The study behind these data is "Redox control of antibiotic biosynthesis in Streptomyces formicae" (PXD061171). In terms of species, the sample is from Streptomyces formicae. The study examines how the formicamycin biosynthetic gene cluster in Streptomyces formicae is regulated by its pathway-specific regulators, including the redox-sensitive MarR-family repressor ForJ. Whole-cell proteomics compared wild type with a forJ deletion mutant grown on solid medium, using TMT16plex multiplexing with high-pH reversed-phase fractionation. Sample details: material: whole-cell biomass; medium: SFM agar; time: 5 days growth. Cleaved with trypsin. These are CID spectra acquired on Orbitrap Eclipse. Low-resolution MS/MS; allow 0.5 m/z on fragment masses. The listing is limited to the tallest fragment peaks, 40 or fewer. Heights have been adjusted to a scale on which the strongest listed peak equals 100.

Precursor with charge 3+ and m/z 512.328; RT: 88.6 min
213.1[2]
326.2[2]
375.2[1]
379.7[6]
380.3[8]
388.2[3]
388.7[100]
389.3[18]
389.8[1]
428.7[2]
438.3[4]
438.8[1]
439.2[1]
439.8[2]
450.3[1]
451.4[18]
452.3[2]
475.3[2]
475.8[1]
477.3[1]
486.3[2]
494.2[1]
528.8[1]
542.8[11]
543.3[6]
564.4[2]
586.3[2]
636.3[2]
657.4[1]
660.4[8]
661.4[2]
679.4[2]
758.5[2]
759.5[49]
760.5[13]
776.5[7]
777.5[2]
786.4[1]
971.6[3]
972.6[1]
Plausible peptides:
1. [TMTpro]-LLEVPDLK[TMTpro] [99%]
Modifications: a TMTpro tag on the N-terminus and a TMTpro tag on K8; Elemental formula: C59[13C]14H125N11[15N]4O19; Theoretical neutral mass: 1533.9627 Da; Share of listed intensity explained: 79%; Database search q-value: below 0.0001; Protein's organism: Streptomyces formicae; Neutral mass: 1533.962 Da; Residues the ladder does not order: L1-E3
What each peak is:
213.1[2] (?)
326.2[2] (?)
375.2[1] (?)
379.7[6] (y4-H2O²⁺)
380.3[8] (?)
388.2[3] (?)
388.7[100] (y4²⁺)
389.3[18] (?)
389.8[1] (?)
428.7[2] (b5²⁺)
438.3[4] (y5²⁺)
438.8[1] (?)
439.2[1] (?)
439.8[2] (?)
450.3[1] (?)
451.4[18] (y1)
452.3[2] (y1 iso1)
475.3[2] (?)
475.8[1] (?)
477.3[1] (?)
486.3[2] (?)
494.2[1] (?)
528.8[1] (?)
542.8[11] (b7²⁺)
543.3[6] (?)
564.4[2] (?)
586.3[2] (?)
636.3[2] (?)
657.4[1] (?)
660.4[8] (b3)
661.4[2] (b3 iso1)
679.4[2] (y3)
758.5[2] (y4-H2O)
759.5[49] (b4)
760.5[13] (b4 iso1)
776.5[7] (y4)
777.5[2] (y4 iso1)
786.4[1] (?)
971.6[3] (b6)
972.6[1] (b6 iso1)